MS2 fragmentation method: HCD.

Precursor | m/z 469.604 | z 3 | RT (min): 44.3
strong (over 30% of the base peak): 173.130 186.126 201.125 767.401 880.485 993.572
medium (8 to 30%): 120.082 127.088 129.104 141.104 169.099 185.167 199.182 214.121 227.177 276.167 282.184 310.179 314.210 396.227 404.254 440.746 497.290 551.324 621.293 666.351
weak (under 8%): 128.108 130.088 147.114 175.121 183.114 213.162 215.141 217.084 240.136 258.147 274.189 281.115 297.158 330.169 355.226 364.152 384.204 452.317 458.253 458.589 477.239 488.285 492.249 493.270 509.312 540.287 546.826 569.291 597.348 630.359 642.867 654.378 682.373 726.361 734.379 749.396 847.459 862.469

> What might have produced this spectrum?
NVTVIITDFKEK
How sure: secure, 99%
Lower-ranked matches: none close

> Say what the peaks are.
120.08 is imm F | 129.10 is y1-H2O+ | 130.09 is y1-NH3+ | 147.11 is y1+ | 173.13 is int VT-CO | 183.11 is int VT-H2O | 185.17 is int VI-CO | 186.13 is a2+ | 199.18 is int II-CO | 201.13 is int VT | 213.16 is int VI | 214.12 is b2+ | 215.14 is int IT | 217.08 is int TD | 227.18 is int II | 258.15 is y2-H2O+ | 276.17 is y4++ | 297.16 is b3-H2O+ | 314.21 is int TVI | 330.17 is int ITD | 364.15 is int TDF | 384.20 is y6++ | 396.23 is b4-H2O+ | 404.25 is y3+ | 440.75 is y7++ | 477.24 is int ITDF | 488.29 is y8-H2O++ | 492.25 is int TDFK | 497.29 is y8++ | 509.31 is b5-H2O+ | 546.83 is y9++ | 551.32 is y4+ | 597.35 is y10++ | 666.35 is y5+ | 749.40 is y6-H2O+ | 767.40 is y6+ | 862.47 is y7-H2O+ | 880.49 is y7+ | 993.57 is y8+

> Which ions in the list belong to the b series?
b2.

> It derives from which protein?
RING1 and YY1-binding protein (RYBP, Q8N488), residues 165 to 176.